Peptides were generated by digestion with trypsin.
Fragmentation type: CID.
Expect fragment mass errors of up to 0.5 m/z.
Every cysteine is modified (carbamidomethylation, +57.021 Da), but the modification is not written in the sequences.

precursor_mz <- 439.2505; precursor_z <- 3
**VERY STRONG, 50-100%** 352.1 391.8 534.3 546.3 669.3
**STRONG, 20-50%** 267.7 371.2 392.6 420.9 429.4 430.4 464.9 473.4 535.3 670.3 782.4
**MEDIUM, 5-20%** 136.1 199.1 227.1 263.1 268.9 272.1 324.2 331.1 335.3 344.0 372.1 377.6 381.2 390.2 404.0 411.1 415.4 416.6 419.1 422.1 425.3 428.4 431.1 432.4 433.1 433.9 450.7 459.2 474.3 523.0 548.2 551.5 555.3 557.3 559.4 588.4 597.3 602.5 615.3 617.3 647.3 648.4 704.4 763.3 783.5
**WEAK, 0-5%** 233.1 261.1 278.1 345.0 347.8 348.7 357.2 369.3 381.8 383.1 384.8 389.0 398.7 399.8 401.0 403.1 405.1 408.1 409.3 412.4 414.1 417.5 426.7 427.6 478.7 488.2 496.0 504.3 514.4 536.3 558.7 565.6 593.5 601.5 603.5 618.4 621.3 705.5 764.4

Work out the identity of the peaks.
272.1: y2, 534.3: y4, 267.7: y4++, 647.3: y5, 324.2: y5++, 381.2: y6++, 555.3: b5, 669.3: b6, 335.3: b6++, 782.4: b7, 391.8: b7++, 523.0: b9++, 371.2: y3 or b3, 473.4: y8++ or b8++, 136.1: imm. Y, 535.3: y4 isotope, 648.4: y5 isotope, 670.3: b6 isotope, 783.5: b7 isotope

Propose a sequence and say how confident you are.
IQEALNIYVPR
Confidence: 99%

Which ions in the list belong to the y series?
y2, y4, y5 and y6.

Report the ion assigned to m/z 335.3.
Ion: b6++. m/z: 335.3. Corresponds to the first 6 residues (IQEALN), charge 2+.

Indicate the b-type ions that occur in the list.
b5, b6, b7 and b9.